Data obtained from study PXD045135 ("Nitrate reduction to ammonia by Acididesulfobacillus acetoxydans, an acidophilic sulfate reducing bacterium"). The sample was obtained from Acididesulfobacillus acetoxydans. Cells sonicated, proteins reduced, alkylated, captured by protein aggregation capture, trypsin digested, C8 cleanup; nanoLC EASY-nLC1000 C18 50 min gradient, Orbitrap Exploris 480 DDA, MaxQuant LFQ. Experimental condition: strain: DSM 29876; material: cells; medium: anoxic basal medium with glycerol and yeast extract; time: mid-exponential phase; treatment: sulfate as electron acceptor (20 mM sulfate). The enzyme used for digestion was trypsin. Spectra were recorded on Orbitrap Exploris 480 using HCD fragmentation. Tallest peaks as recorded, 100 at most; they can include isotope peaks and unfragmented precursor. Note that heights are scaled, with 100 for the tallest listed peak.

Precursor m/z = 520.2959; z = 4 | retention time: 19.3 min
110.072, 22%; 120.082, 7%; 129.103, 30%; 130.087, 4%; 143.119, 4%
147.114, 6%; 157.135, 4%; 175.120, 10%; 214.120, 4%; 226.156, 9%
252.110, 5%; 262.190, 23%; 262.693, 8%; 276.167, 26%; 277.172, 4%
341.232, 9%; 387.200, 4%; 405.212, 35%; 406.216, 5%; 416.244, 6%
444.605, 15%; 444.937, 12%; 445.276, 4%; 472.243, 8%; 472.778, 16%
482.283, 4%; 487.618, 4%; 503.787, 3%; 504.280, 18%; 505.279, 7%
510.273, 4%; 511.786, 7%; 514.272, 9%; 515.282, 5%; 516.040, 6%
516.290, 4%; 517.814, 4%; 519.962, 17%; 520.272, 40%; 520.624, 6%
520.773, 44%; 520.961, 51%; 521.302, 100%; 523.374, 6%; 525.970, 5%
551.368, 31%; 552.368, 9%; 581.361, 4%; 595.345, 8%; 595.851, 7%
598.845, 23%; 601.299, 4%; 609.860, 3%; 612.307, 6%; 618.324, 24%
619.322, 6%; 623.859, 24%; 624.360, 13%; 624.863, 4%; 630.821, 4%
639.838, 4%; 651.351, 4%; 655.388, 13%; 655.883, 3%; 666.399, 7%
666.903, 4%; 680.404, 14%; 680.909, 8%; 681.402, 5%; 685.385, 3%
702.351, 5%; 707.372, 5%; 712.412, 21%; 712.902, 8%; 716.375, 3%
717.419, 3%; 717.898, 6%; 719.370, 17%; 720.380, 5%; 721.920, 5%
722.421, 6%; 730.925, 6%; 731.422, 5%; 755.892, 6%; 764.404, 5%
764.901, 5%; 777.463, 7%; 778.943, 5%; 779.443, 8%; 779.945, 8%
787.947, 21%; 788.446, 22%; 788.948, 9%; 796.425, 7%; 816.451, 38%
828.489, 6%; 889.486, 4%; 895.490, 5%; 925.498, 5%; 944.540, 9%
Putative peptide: ALRPLPEKFHGLTNVETR (0.99)
PTMs: none
Molecular formula: C93H152N28O26
Calculated monoisotopic mass: 2077.1433 Da
Error: +5.4 ppm
Bond coverage: 11 of 17
From protein: Lysine--tRNA ligase (lysS, A0A8S0W1U6)
Residues: 131-148
Neutral mass: 2077.154 Da
Annotated peaks:
y3: 405.212
b5: 551.368
y2: 276.167
b11++: 623.859
y5: 618.324
immonium H: 110.072
b14++ 13C: 788.446
b14++: 787.947
y4: 504.280
y6: 719.370
b12++: 680.404
b11++ 13C: 624.360
y1: 175.120
b5 13C: 552.368
b3: 341.232
b14++ 13C2: 788.948
b14-NH3++: 779.443
b14-NH3++ 13C: 779.945
b10++: 595.345
b12++ 13C: 680.909
immonium F: 120.082
y4 13C: 505.279
b10++ 13C: 595.851
b7: 777.463
b13-NH3++: 722.421
b11+++: 416.244
b13++: 730.925
y5 13C: 619.322
precursor-NH3++++: 516.040
a5: 523.374
y13-NH3++: 755.892
y3 13C: 406.216
y13++ 13C: 764.901
y6-NH3: 702.351
b14-H2O++: 778.943
b13++ 13C: 731.422
b13-H2O++: 721.920
y13++: 764.404
y12-NH3++: 707.372
a2: 157.135
precursor-NH3++++ 13C: 516.290
y3-H2O: 387.200
b9-H2O++: 517.814
b11++ 13C2: 624.863
y8: 889.486
NV internal: 214.120
y11++: 651.351
b13+++: 487.618
y5-NH3: 601.299
y2 13C: 277.172